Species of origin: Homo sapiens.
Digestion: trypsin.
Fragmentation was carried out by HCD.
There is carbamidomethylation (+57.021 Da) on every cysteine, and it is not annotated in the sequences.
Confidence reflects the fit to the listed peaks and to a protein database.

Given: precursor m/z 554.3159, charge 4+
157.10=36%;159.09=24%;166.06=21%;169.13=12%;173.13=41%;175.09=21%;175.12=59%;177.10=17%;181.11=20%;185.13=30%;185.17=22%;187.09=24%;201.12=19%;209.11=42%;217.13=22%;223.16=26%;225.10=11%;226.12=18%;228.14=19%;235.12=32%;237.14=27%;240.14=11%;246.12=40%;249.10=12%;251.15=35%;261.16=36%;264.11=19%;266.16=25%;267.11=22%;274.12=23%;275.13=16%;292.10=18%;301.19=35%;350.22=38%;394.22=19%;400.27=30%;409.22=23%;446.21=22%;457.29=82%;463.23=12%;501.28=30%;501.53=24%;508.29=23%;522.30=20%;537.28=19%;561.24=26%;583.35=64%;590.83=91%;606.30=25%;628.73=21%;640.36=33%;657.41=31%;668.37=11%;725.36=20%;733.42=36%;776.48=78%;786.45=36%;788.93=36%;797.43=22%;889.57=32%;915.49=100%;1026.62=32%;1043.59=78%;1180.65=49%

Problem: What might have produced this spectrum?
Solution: VLHASLQSVVHKEESLGPKR
Estimated probability: 99%
Could also be: -

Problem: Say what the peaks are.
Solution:
915.49 y8
590.83 y10^2
457.29 y4
1043.59 y9
175.12 y1
1180.65 y10
209.11 HA internal
173.13 SL-28 internal
350.22 b3
788.93 y14-17^2
786.45 y7
251.15 LH internal
640.36 y11^2
657.41 y6
501.28 y18^4
400.27 y3
237.14 VH internal
223.16 LH-28 internal
266.16 HK internal
501.53 y18^4 M+1
508.29 b5
185.17 a2
181.11 HA-28 internal
522.30 y9^2
394.22 y10^3
201.12 SL internal